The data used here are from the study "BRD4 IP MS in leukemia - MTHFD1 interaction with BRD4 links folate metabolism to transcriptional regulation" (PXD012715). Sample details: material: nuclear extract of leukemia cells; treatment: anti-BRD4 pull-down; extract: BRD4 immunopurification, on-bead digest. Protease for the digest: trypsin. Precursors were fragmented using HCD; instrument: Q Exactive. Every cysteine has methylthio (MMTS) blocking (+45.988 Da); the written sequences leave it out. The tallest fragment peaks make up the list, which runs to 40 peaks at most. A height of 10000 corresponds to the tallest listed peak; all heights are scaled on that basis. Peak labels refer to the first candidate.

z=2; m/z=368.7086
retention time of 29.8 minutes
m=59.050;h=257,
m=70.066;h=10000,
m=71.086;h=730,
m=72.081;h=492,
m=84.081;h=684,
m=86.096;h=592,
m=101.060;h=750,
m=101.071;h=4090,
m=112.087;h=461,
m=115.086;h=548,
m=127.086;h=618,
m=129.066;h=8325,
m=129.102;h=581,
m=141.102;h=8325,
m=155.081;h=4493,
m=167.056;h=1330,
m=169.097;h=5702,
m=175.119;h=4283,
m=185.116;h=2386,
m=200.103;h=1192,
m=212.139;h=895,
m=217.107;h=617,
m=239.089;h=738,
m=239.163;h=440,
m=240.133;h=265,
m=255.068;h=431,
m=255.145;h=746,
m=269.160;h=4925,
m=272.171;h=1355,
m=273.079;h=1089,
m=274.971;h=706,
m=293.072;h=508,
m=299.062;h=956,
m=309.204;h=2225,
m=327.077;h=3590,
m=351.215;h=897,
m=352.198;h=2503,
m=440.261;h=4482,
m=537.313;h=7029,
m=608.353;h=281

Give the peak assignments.
y1 +R (175.119) | y2 +P (272.171) | y4 +AP (440.261) | y5 +P (537.313) | y5^2+ (269.160) | y6 +A (608.353) | b2 +GA (129.066) | b3 +A (200.103) | y2-NH3 (255.145) | y3-H2O (351.215) | y3-NH3 (352.198) | a2 (101.071) | internal AP-CO (141.102) | internal AP (169.097) | internal AAP (240.133) | immonium P (70.066) | immonium R-NH3 (112.087)

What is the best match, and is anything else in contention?
GAAPAPPR
P(correct): 99%

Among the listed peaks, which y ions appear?
y1, y2, y4, y5 and y6.

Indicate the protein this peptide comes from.
Treacle protein (TCOF1, Q13428), residues 450 to 457.

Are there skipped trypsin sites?
No.